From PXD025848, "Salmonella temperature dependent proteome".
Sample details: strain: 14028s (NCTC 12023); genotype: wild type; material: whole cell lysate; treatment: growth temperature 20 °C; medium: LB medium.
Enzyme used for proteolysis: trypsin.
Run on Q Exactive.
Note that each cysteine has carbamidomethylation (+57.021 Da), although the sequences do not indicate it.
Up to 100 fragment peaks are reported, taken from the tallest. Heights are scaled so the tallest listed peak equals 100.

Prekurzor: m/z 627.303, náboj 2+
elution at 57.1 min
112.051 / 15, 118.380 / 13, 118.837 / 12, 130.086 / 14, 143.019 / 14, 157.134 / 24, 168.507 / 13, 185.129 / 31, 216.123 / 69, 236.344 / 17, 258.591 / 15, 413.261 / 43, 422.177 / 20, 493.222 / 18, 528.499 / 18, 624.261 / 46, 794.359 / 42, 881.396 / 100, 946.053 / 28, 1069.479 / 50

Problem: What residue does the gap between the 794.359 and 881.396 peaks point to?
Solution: The residue matching the gap of 87.037 is serine (S), residue mass 87.032.

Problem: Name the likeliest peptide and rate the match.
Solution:
1) IASTSGLMASCR | 0.99

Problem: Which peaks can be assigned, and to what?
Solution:
157.134: a_2
185.129: b_2
422.177: y_3
493.222: y_4
624.261: y_5
794.359: y_7
881.396: y_8
1069.479: y_10

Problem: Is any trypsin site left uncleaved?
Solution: No missed cleavages.

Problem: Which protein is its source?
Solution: Transcriptional regulator (STM14_4439, A0A0F6B8H5, Salmonella typhimurium), residues 171 to 182 (other genes whose proteins hold it: 23).

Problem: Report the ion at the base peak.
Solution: m/z 881.396 is labelled y_8, which refers to the last 8 residues (SGLMASCR), charge 1+.

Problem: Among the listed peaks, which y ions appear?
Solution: y3, y4, y5, y7, y8 and y10.